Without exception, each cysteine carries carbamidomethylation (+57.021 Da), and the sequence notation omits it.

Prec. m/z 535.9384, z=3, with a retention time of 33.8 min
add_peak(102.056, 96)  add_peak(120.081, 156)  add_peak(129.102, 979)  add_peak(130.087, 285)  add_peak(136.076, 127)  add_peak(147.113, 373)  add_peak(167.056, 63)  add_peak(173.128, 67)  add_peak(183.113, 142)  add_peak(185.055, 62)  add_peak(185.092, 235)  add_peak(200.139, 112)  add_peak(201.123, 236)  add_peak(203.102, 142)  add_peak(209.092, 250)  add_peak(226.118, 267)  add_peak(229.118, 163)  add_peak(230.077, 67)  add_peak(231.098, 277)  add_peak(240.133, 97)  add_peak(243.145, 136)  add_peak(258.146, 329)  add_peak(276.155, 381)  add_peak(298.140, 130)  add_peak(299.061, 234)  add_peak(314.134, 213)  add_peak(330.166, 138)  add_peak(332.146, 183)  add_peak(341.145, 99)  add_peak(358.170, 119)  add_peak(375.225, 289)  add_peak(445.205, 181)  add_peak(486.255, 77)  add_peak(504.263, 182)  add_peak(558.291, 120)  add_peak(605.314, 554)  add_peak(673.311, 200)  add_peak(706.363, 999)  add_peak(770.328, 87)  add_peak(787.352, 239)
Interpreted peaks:
102.06  imm. E
129.10  y1-H2O
130.09  y1-NH3
147.11  y1
173.13  internal-SI-CO
183.11  internal-SI-H2O
185.09  internal-TT-H2O
201.12  internal-SI
203.10  internal-TT
226.12  b2-NH3
229.12  internal-ID
230.08  internal-DN
231.10  internal-TE
243.15  b2
258.15  y2-H2O
276.16  y2
314.13  internal-TTE-H2O
330.17  internal-TEV
332.15  internal-TTE
341.15  b3-NH3
358.17  b3
375.23  y3
445.21  b4
486.26  y4-H2O
504.26  y4
558.29  b5
605.31  y5
673.31  b6
706.36  y6
770.33  b7-NH3
787.35  b7
Proposed peptides:
1) NKDSIDNLTTEVEK (0.99)
Precursor error: +2.5 ppm; Share of listed intensity explained: 86%; Cleavages seen: 12 of 13; Precursor neutral mass: 1604.793 Da; Order not fixed by the main ion series: N1-K2

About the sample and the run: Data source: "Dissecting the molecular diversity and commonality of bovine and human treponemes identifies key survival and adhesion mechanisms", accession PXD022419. Experimental condition: organism: Treponema pedis; material: cell pellet. enzyme=trypsin. Instrument = Q Exactive.